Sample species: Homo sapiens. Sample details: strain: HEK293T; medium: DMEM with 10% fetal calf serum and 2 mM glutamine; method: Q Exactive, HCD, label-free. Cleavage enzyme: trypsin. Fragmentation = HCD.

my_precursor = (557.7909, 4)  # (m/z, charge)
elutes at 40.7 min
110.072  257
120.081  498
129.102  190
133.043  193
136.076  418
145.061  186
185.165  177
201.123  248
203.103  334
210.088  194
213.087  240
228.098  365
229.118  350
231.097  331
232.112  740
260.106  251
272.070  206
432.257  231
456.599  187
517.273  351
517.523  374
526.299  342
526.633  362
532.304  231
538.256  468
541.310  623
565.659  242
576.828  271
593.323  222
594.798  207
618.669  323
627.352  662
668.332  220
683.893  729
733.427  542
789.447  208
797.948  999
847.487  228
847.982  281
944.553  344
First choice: GSTEC[Carbamidomethyl]VEVLTAHGASALIKER
Probability: 0.99
Competing matches: none
Modified residues: carbamidomethylation on C5; Share of listed intensity explained: 65%; Species: Homo sapiens; Stretches of unproven order: G1-S2, T3-E4, G13-I18, K19-R21
Fragment ions:
imm. H: 110.07
imm. C(cam): 133.04
b2: 145.06
internal-VE-CO: 201.12
internal-TE-CO: 203.10
internal-TE-H2O: 213.09
b3-H2O: 228.10
internal-VE: 229.12
internal-TE: 231.10
internal-C[Carbamidomethyl]V-CO: 232.11
internal-C[Carbamidomethyl]V: 260.11
y3: 432.26
y15+++: 532.30
y10++: 541.31
y11++: 576.83
y17+++: 618.67
y12++: 627.35
y13++: 683.89
y14++: 733.43
y15++: 797.95
y16++: 847.49
y16++ M+1: 847.98
y9: 944.55